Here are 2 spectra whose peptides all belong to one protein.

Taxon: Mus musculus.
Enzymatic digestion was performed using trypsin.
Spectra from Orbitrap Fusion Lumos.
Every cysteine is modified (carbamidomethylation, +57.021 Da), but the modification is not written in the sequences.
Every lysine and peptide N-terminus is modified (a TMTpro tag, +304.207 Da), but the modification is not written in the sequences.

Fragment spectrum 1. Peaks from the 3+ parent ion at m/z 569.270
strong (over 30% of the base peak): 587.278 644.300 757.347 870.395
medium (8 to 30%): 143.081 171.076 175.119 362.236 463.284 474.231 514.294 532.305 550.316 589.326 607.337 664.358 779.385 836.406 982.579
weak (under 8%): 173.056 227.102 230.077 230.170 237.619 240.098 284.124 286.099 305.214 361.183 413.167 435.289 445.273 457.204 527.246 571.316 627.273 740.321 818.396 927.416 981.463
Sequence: GTSGGDGP[Oxidation]P[Oxidation]GP[Oxidation]P[Oxidation]GER
Estimated probability: 90%
Ion assignments: int. GP[Oxidation]-CO at 143.081, int. GP[Oxidation] at 171.076, int. GD at 173.056, y1 at 175.119, int. P[Oxidation]P[Oxidation] at 227.102, int. GGD at 230.077, y4(2+) at 237.619, int. GP[Oxidation]P[Oxidation] at 284.124, cleaved tag at 305.214, y3 at 361.183, b1 at 362.236, int. P[Oxidation]P[Oxidation]GE at 413.167, a2 at 435.289, b2-H2O at 445.273, y4-NH3 at 457.204, b2 at 463.284, y4 at 474.231, b3-H2O at 532.305, b3 at 550.316, y5 at 587.278, b4-H2O at 589.326, b4 at 607.337, y6-NH3 at 627.273, y6 at 644.300, b5 at 664.358, y7-NH3 at 740.321, y7 at 757.347, b6 at 779.385, b7-H2O at 818.396, b7 at 836.406, y8 at 870.395, y9 at 927.416

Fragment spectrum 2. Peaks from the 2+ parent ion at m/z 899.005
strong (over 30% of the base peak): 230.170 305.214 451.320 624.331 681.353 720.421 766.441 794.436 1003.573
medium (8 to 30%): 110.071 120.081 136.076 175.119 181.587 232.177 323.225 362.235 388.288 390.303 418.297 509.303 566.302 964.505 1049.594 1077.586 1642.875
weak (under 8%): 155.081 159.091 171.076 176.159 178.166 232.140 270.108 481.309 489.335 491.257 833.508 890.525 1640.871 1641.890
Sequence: GFDGLP[Oxidation]GLPGDK
Estimated probability: 90%
Ion assignments: immonium F at 120.081, int. PG at 155.081, int. P[Oxidation]G at 171.076, int. PGD at 270.108, cleaved tag at 305.214, b1 at 362.235, y1 at 451.320, a2 at 481.309, b2 at 509.303, b3 at 624.331, b4 at 681.353, y4 at 720.421, a5 at 766.441, b5 at 794.436, y5 at 833.508, y6 at 890.525, b7 at 964.505, y7 at 1003.573, a8 at 1049.594, b8 at 1077.586

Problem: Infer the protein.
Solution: Collagen alpha-1(XI) chain (Col11a1, Q61245).